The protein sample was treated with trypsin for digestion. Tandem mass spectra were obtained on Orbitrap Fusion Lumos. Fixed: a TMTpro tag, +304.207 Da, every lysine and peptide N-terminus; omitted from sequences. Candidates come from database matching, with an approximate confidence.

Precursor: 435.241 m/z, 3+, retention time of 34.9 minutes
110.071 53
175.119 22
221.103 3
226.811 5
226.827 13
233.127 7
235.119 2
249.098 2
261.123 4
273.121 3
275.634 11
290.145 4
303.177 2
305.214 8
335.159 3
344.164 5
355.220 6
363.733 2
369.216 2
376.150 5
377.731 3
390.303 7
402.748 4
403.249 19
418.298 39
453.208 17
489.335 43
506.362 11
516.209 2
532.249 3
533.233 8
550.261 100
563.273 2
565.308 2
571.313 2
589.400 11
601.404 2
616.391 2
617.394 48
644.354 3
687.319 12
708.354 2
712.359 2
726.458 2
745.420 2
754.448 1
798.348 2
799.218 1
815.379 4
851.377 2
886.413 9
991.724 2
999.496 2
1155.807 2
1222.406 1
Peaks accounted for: y1+ (175.119), y2+ (290.145), y3+ (453.208), y4+ (550.261), y4++ (275.634), y5+ (687.319), y5++ (344.164), y6+ (815.379), y7+ (886.413), b1+ (418.298), b2+ (489.335), b3+ (617.394), b4+ (754.448), b4++ (377.731), y2-NH3+ (273.121), y4-H2O+ (532.249), y4-NH3+ (533.233), y5-H2O++ (335.159), y6-NH3+ (798.348), b4-NH3++ (369.216), a1+ (390.303), a3+ (589.400), a4+ (726.458), int. PY-CO (233.127), int. HP (235.119), int. PY (261.123), int. PYD (376.150), Imm-H (110.071), tag ion (305.214)
Suggested sequence: LAQHPYDR
Estimated confidence: secure, 99%
Mods: only the fixed ones
Chemical formula: C52[13C]7H91N15[15N]2O16
Bonds covered: 7 of 7
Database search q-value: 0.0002
Stretches of unproven order: none